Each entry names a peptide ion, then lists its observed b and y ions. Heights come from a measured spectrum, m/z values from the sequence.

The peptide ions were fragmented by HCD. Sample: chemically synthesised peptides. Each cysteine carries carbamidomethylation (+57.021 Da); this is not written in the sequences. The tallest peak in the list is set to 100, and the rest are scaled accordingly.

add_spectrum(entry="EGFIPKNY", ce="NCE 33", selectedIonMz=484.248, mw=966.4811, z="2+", peaks={182.081: (23, "y1"), 187.071: (18, "b2"), 261.140: (4, "y4²⁺"), 296.124: (16, "y2"), 334.140: (18, "b3"), 424.219: (15, "y3"), 521.272: (100, "y4"), 634.356: (11, "y5"), 786.414: (6, "b7"), 838.446: (1, "y7")})

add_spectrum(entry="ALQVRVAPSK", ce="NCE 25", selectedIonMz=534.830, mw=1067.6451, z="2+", peaks={147.113: (14, "y1"), 313.187: (14, "b3"), 331.198: (71, "y3"), 442.769: (43, "y8²⁺"), 499.311: (14, "y9²⁺"), 738.462: (100, "b7"), 756.473: (14, "y7"), 884.531: (29, "y8"), 922.547: (29, "b9")})

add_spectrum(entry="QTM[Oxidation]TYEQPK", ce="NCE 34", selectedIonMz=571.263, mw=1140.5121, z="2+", peaks={147.113: (11, "y1"), 230.114: (6, "b2"), 244.166: (100, "y2"), 332.669: (1, "y5²⁺"), 372.224: (8, "y3"), 377.149: (1, "b3"), 501.267: (19, "y4"), 664.330: (28, "y5"), 765.378: (27, "y6"), 912.413: (9, "y7"), 1013.461: (3, "y8")})

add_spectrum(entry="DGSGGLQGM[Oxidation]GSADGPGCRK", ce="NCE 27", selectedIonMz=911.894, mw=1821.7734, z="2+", peaks={615.273: (8, "b7"), 668.790: (8, "y13²⁺"), 674.340: (100, "y6"), 782.354: (17, "y16²⁺"), 825.870: (8, "y17²⁺"), 854.380: (83, "y18²⁺"), 1004.458: (17, "y10"), 1149.448: (42, "b13"), 1208.515: (25, "y12"), 1336.573: (8, "y13")})

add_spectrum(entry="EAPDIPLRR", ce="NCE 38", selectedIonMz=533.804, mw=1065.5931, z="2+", peaks={175.119: (34, "y1"), 201.087: (4, "b2"), 271.182: (29, "y4²⁺"), 327.724: (100, "y5²⁺"), 331.220: (1, "y2"), 413.167: (1, "b4"), 433.764: (44, "y7²⁺"), 444.304: (3, "y3"), 469.283: (18, "y8²⁺"), 541.357: (27, "y4"), 654.441: (7, "y5"), 769.468: (4, "y6"), 866.521: (6, "y7"), 892.489: (2, "b8")})

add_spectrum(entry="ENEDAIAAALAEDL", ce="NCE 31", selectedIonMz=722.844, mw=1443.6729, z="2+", peaks={132.102: (51, "y1"), 244.093: (12, "b2"), 247.129: (100, "y2"), 376.171: (19, "y3"), 447.209: (19, "y4"), 488.162: (10, "b4"), 559.199: (30, "b5"), 560.293: (16, "y5"), 631.330: (7, "y6"), 672.284: (21, "b6"), 702.367: (7, "y7"), 743.321: (20, "b7"), 773.404: (8, "y8"), 814.358: (25, "b8"), 885.395: (65, "b9"), 998.479: (6, "b10"), 1069.516: (8, "b11")})

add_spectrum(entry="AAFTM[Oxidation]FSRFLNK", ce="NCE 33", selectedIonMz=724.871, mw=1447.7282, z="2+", peaks={143.081: (34, "b2"), 147.113: (64, "y1"), 261.156: (100, "y2"), 290.150: (45, "b3"), 374.240: (18, "y3"), 391.198: (31, "b4"), 464.721: (17, "b8²⁺"), 521.308: (13, "y4"), 529.776: (18, "y8²⁺"), 538.233: (10, "b5"), 580.300: (59, "y9²⁺"), 653.834: (68, "y10²⁺"), 677.409: (19, "y5"), 685.301: (3, "b6"), 689.353: (21, "y11²⁺"), 764.441: (58, "y6"), 911.510: (95, "y7"), 928.435: (22, "b8"), 1058.545: (40, "y8"), 1075.503: (22, "b9"), 1159.593: (44, "y9"), 1188.587: (27, "b10"), 1302.630: (18, "b11"), 1306.661: (10, "y10")})

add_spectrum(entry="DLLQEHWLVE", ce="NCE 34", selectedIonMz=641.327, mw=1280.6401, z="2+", peaks={148.060: (100, "y1"), 229.118: (55, "b2"), 247.129: (59, "y2"), 342.202: (10, "b3"), 461.725: (5, "b7²⁺"), 518.267: (1, "b8²⁺"), 546.292: (1, "y4"), 599.304: (3, "b5"), 683.351: (4, "y5"), 736.362: (16, "b6"), 812.394: (2, "y6"), 922.442: (33, "b7"), 940.452: (4, "y7"), 1035.526: (32, "b8"), 1053.536: (5, "y8"), 1134.594: (5, "b9")})

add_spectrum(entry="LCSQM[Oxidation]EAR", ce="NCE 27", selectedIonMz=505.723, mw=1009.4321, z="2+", peaks={175.119: (3, "y1"), 246.156: (8, "y2"), 274.122: (44, "b2"), 369.166: (3, "y6²⁺"), 375.199: (2, "y3"), 449.181: (44, "y7²⁺"), 522.234: (9, "y4"), 650.293: (9, "y5"), 737.325: (100, "y6"), 897.355: (17, "y7")})

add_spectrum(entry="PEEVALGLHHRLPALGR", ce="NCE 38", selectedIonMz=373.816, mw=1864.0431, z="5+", peaks={175.119: (54, "y1"), 227.103: (100, "b2"), 232.140: (13, "y2"), 257.161: (8, "y5²⁺"), 307.191: (3, "y8³⁺"), 345.224: (16, "y3"), 352.877: (23, "y9³⁺"), 356.145: (92, "b3"), 391.753: (16, "y7²⁺"), 416.262: (20, "y4"), 455.214: (28, "b4"), 460.283: (84, "y8²⁺"), 513.314: (61, "y5"), 526.251: (3, "b5"), 528.812: (25, "y9²⁺"), 613.865: (21, "y11²⁺"), 626.398: (30, "y6")})

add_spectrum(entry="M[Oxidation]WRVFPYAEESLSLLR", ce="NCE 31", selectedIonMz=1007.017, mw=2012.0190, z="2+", peaks={175.119: (83, "y1"), 688.435: (33, "y6"), 817.478: (33, "y7"), 933.499: (33, "y15²⁺"), 1277.674: (100, "y11"), 1424.742: (33, "y12"), 1523.810: (33, "y13")})

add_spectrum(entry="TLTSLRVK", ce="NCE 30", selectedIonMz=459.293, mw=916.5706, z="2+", peaks={147.113: (14, "y1"), 215.139: (28, "b2"), 316.187: (4, "b3"), 352.227: (12, "y6²⁺"), 402.282: (5, "y3"), 408.769: (6, "y7²⁺"), 515.366: (9, "y4"), 602.398: (26, "y5"), 672.404: (3, "b6"), 703.446: (100, "y6"), 816.530: (4, "y7")})

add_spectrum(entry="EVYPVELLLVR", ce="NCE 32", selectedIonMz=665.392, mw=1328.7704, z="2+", peaks={175.119: (5, "y1"), 229.118: (26, "b2"), 274.187: (3, "y2"), 387.271: (6, "y3"), 392.182: (1, "b3"), 469.805: (36, "y8²⁺"), 489.234: (2, "b4"), 500.355: (9, "y4"), 551.337: (15, "y9²⁺"), 613.440: (16, "y5"), 742.482: (41, "y6"), 841.551: (25, "y7"), 938.603: (100, "y8"), 1101.667: (18, "y9")})